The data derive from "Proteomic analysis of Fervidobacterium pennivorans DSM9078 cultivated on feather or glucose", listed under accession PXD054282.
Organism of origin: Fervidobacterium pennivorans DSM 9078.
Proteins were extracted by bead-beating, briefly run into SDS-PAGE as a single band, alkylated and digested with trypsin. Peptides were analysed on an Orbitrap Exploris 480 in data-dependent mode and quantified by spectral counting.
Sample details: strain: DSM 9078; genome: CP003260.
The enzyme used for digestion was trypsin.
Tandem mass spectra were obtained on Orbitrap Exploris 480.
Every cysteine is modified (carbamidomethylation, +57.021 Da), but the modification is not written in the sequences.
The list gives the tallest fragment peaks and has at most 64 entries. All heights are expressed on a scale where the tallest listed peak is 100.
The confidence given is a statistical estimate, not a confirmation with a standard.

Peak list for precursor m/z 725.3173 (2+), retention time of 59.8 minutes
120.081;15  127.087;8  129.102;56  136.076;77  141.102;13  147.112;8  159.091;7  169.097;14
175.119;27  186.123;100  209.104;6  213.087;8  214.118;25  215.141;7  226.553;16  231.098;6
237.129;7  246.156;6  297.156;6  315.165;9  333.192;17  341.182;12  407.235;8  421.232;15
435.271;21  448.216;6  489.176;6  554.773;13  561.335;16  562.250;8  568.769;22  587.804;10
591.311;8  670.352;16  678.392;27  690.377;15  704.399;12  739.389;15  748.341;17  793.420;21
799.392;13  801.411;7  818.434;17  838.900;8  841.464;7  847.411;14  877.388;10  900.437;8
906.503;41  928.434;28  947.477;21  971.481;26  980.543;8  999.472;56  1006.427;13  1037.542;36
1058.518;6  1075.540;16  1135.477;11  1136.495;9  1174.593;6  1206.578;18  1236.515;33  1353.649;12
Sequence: NVTEEEWNDWK
Assignment confidence: very strong
Next best: none
Chemical formula: C64H88N16O23
Calculated mass: 1448.6208 Da
Error: -0.5 ppm
Explained intensity: 28%
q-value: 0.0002
Source protein: L-lysine 2,3-aminomutase (Ferpe_0541, H9UAY6)
Position in protein: 13-23
Protein's organism: Fervidobacterium pennivorans
Stretches of unproven order: N1-V2, W7-N8
Fragment assignments: y1-H2O = 129.10, y1 = 147.11, W immonium = 159.09, a2 = 186.12, b2 = 214.12, b3-H2O = 297.16, b3 = 315.17, y2 = 333.19, y3 = 448.22, y5 = 748.34, y6 = 877.39, y7 = 1006.43, y8 = 1135.48, y9 = 1236.52
Apparently also in the isolation window: LRDLGDEEAHMLDKDFIR, charge 3, m/z 725.03; its peaks: y1 = 175.12, y3 = 435.27, b6 = 670.35, y5 = 678.39, y6 = 793.42, b7 = 799.39, y7 = 906.50, b8 = 928.43, b9 = 999.47, y8 = 1037.54